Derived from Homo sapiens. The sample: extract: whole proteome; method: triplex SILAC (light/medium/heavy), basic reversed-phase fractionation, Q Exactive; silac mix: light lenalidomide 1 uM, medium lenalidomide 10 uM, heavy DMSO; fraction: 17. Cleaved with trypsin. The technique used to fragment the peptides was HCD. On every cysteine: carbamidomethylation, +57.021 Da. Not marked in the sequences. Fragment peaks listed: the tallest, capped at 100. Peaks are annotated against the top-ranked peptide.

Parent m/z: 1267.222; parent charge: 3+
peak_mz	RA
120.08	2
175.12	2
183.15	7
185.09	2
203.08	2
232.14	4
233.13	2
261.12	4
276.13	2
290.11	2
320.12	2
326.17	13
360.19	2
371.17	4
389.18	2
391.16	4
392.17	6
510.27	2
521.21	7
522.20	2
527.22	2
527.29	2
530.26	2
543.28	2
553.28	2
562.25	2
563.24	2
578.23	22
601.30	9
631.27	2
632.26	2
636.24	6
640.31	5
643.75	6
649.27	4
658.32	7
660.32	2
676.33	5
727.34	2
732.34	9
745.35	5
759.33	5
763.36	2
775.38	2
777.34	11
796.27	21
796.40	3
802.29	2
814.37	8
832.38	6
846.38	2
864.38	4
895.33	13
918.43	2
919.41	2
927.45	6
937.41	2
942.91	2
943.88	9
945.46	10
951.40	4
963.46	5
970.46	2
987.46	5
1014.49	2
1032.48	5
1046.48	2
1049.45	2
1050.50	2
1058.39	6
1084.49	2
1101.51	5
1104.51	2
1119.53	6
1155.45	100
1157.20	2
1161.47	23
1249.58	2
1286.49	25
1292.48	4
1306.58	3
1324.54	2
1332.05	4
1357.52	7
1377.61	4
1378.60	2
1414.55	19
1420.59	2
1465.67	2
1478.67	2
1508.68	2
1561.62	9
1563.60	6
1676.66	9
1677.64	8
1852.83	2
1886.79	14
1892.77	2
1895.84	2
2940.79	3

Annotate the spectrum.
175.12 y1, 232.14 y2, 392.17 y3, 521.21 y4, 636.24 y5, 796.27 y6, 895.33 y7, 1058.39 y8, 1155.45 y9, 578.23 y9(2+), 1286.49 y10, 643.75 y10(2+), 1357.52 y11, 1414.55 y12, 1561.62 y13, 1676.66 y14, 1886.79 y16, 943.88 y16(2+), 1332.05 y23(2+), 203.08 b2, 290.11 b3, 389.18 b4, 563.24 b6, 676.33 b7, 763.36 b8, 963.46 b10, 1050.50 b11, 371.17 b4-H2O, 658.32 b7-H2O, 745.35 b8-H2O, 832.38 b9-H2O, 945.46 b10-H2O, 1032.48 b11-H2O, 1119.53 b12-H2O, 1895.84 b19-H2O, 185.09 int. SP, 233.13 int. PY-CO, 261.12 int. PY, 276.13 int. FGA, 320.12 int. DFG, 326.17 int. PID, 360.19 int. PYV, 391.16 int. DFGA, 530.26 int. PIDFG, 562.25 int. PSFTE, 601.30 int. PIDFGA, 120.08 immonium F

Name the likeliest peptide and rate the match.
AMSVSSLSSLSSPSFTESQPIDFGAMPYVCDECGR
Probability: 0.99